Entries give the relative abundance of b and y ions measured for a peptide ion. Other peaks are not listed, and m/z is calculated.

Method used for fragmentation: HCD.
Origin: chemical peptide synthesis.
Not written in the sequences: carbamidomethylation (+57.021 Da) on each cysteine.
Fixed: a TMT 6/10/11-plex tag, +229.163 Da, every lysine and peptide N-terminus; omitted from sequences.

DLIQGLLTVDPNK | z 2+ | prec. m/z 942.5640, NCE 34
345.197;0.170 "b1"
376.276;0.150 "y1"
458.281;0.230 "b2"
490.319;0.020 "y2"
571.365;0.230 "b3"
587.371;1.000 "y3"
699.424;0.180 "b4"
702.398;0.110 "y4"
756.445;0.110 "b5"
801.467;0.020 "y5"
869.529;0.140 "b6"
902.514;0.060 "y6"
982.613;0.110 "b7"
1015.599;0.050 "y7"
1083.661;0.030 "b8"
1185.704;0.060 "y9"
1297.756;0.200 "b10"
1313.763;0.020 "y10"
1539.931;0.020 "y12"

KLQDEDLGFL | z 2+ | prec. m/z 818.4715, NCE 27
279.170;0.080 "y2"
336.192;0.010 "y3"
449.276;0.010 "y4"
536.824;0.090 "b5 2+"
587.428;0.040 "b1"
594.337;1.000 "b6 2+"
650.879;0.490 "b7 2+"
679.390;0.850 "b8 2+"
700.512;0.020 "b2"
752.924;0.650 "b9 2+"
828.571;0.010 "b3"
943.598;0.020 "b4"
1072.640;0.010 "b5"
1187.667;0.030 "b6"
1300.751;0.010 "b7"
1357.773;0.020 "b8"

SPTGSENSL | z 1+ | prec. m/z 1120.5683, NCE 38
219.134;0.020 "y2"
317.202;1.000 "b1"
333.177;0.020 "y3"
414.255;0.040 "b2"
515.303;0.230 "b3"
572.324;0.190 "b4"
606.273;0.010 "y6"
659.356;0.240 "b5"
707.321;0.010 "y7"
788.399;0.210 "b6"
804.373;0.200 "y8"
902.442;0.200 "b7"
989.474;0.070 "b8"

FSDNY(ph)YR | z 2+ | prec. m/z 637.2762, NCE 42
175.119;1.000 "y1"
338.182;0.170 "y2"
377.239;0.330 "b1"
464.271;0.170 "b2"
579.298;0.900 "b3"
581.212;0.110 "y3"
693.341;0.870 "b4"
695.255;0.800 "y4"
810.282;0.050 "y5"
897.314;0.210 "y6"
936.370;0.140 "b5"

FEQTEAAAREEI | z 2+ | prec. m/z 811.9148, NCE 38
132.102;0.160 "y1"
261.145;0.040 "y2"
377.239;1.000 "b1"
390.187;0.040 "y3"
506.281;1.000 "b2"
546.288;0.140 "y4"
617.325;0.780 "y5"
634.340;0.630 "b3"
688.362;0.180 "y6"
735.387;0.410 "b4"
746.367;0.510 "b11 2+"
759.400;0.730 "y7"
864.430;0.870 "b5"
888.442;0.220 "y8"
935.467;0.720 "b6"
989.490;0.320 "y9"
1006.504;0.540 "b7"
1077.541;0.300 "b8"
1117.548;0.420 "y10"
1246.591;0.470 "y11"

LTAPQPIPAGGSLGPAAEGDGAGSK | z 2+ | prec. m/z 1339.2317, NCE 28
343.254;0.120 "b1"
376.276;0.040 "y1"
444.302;0.180 "b2"
515.339;0.690 "b3"
520.329;0.120 "y3"
648.388;0.950 "y5"
740.450;0.600 "b5"
763.415;0.030 "y6"
820.436;0.250 "y7"
864.442;0.160 "y18 2+"
949.479;0.050 "y8"
950.587;1.000 "b7"
969.510;0.160 "y20 2+"
1020.516;0.070 "y9"
1082.066;0.450 "y22 2+"
1117.584;0.080 "y23 2+"
1118.677;0.150 "b9"
1168.108;0.080 "y24 2+"
1175.699;0.050 "b10"
1188.606;0.120 "y11"
1232.720;0.050 "b11"
1245.627;0.250 "y12"
1319.752;0.050 "b12"
1358.711;0.070 "y13"
1432.836;0.140 "b13"
1445.743;0.040 "y14"
1489.858;0.070 "b14"
1559.786;0.080 "y16"
1727.876;0.350 "y18"
1938.013;0.060 "y20"

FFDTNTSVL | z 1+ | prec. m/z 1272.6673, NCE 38
377.239;0.620 "b1"
524.307;0.220 "b2"
639.334;1.000 "b3"
740.382;0.150 "b4"
854.425;0.240 "b5"
955.472;0.090 "b6"
1042.504;0.080 "b7"
1141.573;0.010 "b8"

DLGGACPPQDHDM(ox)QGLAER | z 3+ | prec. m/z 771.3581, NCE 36
175.119;0.270 "y1"
304.162;0.040 "y2"
345.197;0.160 "b1"
375.199;0.040 "y3"
458.281;0.050 "b2"
515.303;0.060 "b3"
536.746;0.140 "y9 2+"
545.304;0.120 "y5"
572.324;0.320 "b4"
643.361;0.710 "b5"
673.363;0.110 "y6"
689.325;0.050 "b11 2+"
706.815;0.040 "y12 2+"
746.838;0.220 "b12 2+"
755.341;0.350 "y13 2+"
803.392;1.000 "b6"
820.398;0.110 "y7"
935.425;0.090 "y8"
969.438;0.050 "b16 2+"
1072.484;0.070 "y9"
1125.556;0.040 "b9"
1187.511;0.060 "y10"
1240.583;0.140 "b10"
1412.622;0.050 "y12"

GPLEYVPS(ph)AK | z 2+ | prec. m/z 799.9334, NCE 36
287.192;0.360 "b1"
376.276;0.330 "y1"
384.244;0.070 "b2"
447.313;0.210 "y2"
497.328;0.250 "b3"
614.311;0.010 "y3"
626.371;1.000 "b4"
789.434;0.740 "b5"
888.503;0.410 "b6"

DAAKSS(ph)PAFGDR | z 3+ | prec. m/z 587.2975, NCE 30
175.119;0.610 "y1"
290.146;0.020 "y2"
345.197;0.120 "b1"
347.167;0.090 "y3"
416.234;0.040 "b2"
422.768;0.110 "b4 2+"
466.284;0.070 "b5 2+"
487.271;0.040 "b3"
494.236;0.100 "y4"
549.783;0.160 "b6 2+"
633.828;0.110 "b8 2+"
662.326;1.000 "y6"
707.363;0.090 "b9 2+"
708.348;0.080 "y11 2+"
793.387;0.180 "b11 2+"